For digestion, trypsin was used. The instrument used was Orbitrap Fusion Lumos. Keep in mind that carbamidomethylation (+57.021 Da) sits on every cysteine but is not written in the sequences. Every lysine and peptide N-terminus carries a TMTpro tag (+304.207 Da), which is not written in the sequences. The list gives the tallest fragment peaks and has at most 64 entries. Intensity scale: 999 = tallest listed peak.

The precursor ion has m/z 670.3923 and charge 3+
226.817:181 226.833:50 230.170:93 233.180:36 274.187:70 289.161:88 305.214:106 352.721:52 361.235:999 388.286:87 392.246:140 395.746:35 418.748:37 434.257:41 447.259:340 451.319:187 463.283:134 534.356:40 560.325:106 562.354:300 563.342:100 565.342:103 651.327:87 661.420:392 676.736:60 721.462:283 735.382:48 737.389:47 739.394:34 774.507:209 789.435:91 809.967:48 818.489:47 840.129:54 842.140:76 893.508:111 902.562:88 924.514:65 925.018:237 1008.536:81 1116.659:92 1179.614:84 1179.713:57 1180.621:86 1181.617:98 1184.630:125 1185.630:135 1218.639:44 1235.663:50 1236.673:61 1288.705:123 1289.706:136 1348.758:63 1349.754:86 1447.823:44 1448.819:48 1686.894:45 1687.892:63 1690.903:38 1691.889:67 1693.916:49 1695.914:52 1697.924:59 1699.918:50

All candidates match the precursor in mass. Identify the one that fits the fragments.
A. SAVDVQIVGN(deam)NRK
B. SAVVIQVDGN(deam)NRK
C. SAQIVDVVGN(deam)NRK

B, namely SAVVIQVDGN(deam)NRK. Looking at matched b and y ions, we get 12 for A, 18 for B and 10 for C.

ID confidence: 0.99
Fragment assignments: y1 451.319, y3 721.462, y3^2 361.235, y4^2 418.748, y5 893.508, y5^2 447.259, y6 1008.536, y8 1235.663, y9 1348.758, y10 1447.823, b1 392.246, b2 463.283, b3 562.354, b4 661.420, b5 774.507, b6 902.562, b8 1116.659, b10 1288.705, y3-NH3^2 352.721, y8-NH3 1218.639, a3 534.356, tag ion 305.214, y8 isotope 1236.673, b10 isotope 1289.706, y9 isotope 1349.754, y10 isotope 1448.819